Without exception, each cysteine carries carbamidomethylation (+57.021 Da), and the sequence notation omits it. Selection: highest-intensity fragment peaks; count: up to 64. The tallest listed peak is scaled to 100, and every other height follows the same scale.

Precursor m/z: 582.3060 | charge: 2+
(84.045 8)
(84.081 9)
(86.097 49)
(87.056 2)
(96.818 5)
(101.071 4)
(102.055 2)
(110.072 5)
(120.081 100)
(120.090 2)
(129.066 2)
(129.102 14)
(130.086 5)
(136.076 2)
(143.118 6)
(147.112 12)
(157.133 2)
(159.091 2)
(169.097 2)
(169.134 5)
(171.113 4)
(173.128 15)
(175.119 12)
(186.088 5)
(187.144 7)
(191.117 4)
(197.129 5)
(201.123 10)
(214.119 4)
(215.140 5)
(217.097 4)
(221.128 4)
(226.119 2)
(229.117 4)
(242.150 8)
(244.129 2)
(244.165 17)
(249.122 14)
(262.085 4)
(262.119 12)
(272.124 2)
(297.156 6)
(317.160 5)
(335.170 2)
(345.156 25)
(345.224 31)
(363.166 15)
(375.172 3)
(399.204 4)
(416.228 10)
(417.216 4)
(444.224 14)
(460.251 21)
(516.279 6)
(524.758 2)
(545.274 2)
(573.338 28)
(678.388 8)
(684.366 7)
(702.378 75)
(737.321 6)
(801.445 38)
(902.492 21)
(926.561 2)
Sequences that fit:
1) GGFTVELN(deam)GIR (firm)
Elemental formula: C51H82N14O17 | Theoretical neutral mass: 1162.5982 Da | Explained intensity: 73% | Organism: Escherichia coli | Order not shown by the fragments: G1-F3, G9-I10
Annotated peaks:
(84.045 8) <immonium E-H2O>
(84.081 9) <?>
(86.097 49) <immonium L/I>
(87.056 2) <a2>
(96.818 5) <?>
(101.071 4) <?>
(102.055 2) <immonium E>
(110.072 5) <?>
(120.081 100) <immonium F>
(120.090 2) <?>
(129.066 2) <?>
(129.102 14) <?>
(130.086 5) <?>
(136.076 2) <?>
(143.118 6) <int(GI-CO)>
(147.112 12) <?>
(157.133 2) <?>
(159.091 2) <?>
(169.097 2) <?>
(169.134 5) <?>
(171.113 4) <int(GI)>
(173.128 15) <int(TV-CO)>
(175.119 12) <y1>
(186.088 5) <?>
(187.144 7) <?>
(191.117 4) <?>
(197.129 5) <?>
(201.123 10) <int(TV)>
(214.119 4) <?>
(215.140 5) <?>
(217.097 4) <?>
(221.128 4) <int(FT-CO)>
(226.119 2) <?>
(229.117 4) <int(VE)>
(242.150 8) <?>
(244.129 2) <?>
(244.165 17) <?>
(249.122 14) <int(FT)>
(262.085 4) <?>
(262.119 12) <b3>
(272.124 2) <?>
(297.156 6) <?>
(317.160 5) <?>
(335.170 2) <a4>
(345.156 25) <b4-H2O>
(345.224 31) <y3>
(363.166 15) <b4>
(375.172 3) <?>
(399.204 4) <?>
(416.228 10) <?>
(417.216 4) <?>
(444.224 14) <b5-H2O>
(460.251 21) <y4>
(516.279 6) <y9-H2O++>
(524.758 2) <?>
(545.274 2) <?>
(573.338 28) <y5>
(678.388 8) <?>
(684.366 7) <y6-H2O>
(702.378 75) <y6>
(737.321 6) <?>
(801.445 38) <y7>
(902.492 21) <y8>
(926.561 2) <?>

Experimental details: Taxon: Escherichia coli. Benchmark for protein-based stable isotope probing (Protein-SIP) algorithms. Escherichia coli was grown to near-complete labeling on M9 glucose in which 1% or 10% of the glucose was single-carbon (13C2) or fully labeled (13C1-6) 13C glucose, in triplicate cultures. Labeled cells were then mixed with unlabeled cells at fixed ratios (50% to 99% unlabeled) to test quantification of partial labeling. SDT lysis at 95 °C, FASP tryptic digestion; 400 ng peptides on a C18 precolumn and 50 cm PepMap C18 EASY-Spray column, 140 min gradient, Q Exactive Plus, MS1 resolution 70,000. Experimental condition: strain: K-12; material: cell pellet; medium: M9 minimal medium with glucose. The proteins underwent trypsin digestion. MS2 spectra: HCD, acquired on Q Exactive Plus.